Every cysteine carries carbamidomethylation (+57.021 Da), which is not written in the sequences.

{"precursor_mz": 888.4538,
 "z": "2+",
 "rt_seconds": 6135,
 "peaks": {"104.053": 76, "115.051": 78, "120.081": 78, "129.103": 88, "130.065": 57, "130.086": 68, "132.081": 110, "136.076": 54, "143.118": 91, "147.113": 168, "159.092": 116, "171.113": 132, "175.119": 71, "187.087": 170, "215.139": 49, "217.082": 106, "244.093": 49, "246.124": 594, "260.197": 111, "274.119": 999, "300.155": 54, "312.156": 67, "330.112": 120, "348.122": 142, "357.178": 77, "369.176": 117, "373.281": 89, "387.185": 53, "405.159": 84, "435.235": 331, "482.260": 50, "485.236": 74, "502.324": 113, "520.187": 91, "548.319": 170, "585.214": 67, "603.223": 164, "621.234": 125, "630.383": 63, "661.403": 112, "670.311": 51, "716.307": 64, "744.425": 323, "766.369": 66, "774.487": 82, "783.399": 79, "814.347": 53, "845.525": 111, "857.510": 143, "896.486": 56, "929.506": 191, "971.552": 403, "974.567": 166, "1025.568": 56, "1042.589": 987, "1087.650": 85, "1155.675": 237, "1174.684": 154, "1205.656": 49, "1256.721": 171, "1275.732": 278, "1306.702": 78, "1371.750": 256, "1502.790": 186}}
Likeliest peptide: SWMDTIANINQELIK [very strong, 99%]
Mods: none
Chemical formula: C78H126N20O25S
Monoisotopic mass: 1774.8924 Da
Precursor mass error: +0.4 ppm
Source protein: F-box only protein 38 (FBXO38, Q6PIJ6)
Order not shown by the fragments: S1-W2
Fragment assignments: M immonium = 104.053 | y1-18 = 129.103 | y1-17 = 130.086 | y1 = 147.113 | W immonium = 159.092 | internal TI = 215.139 | internal DT = 217.082 | a2 = 246.124 | y2 = 260.197 | b2 = 274.119 | internal MDT-18 = 330.112 | internal MDT = 348.122 | y3 = 373.281 | b3 = 405.159 | internal INQE = 485.236 | y4 = 502.324 | b4 = 520.187 | b5-18 = 603.223 | b5 = 621.234 | y5 = 630.383 | b6-18 = 716.307 | y6 = 744.425 | y7 = 857.510 | y8 = 971.552 | y9-17 = 1025.568 | y9 = 1042.589 | y10 = 1155.675 | y11 = 1256.721 | y12 = 1371.750 | y13 = 1502.790
Likely interfering peptide: AVESITSLEAIIIPYR [z=2] - b2 = 171.113 | y1 = 175.119 | b3 = 300.155 | b4 = 387.185 | y3 = 435.235 | y4 = 548.319 | y5 = 661.403 | y6 = 774.487 | y7 = 845.525 | y8 = 974.567 | y9 = 1087.650 | y10 = 1174.684 | y11 = 1275.732

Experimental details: Origin (species): Homo sapiens. The sample: material: bladder tissue; method: LC-MS/MS, Q Exactive HF. Digestion enzyme: trypsin. How were the ions fragmented? By HCD.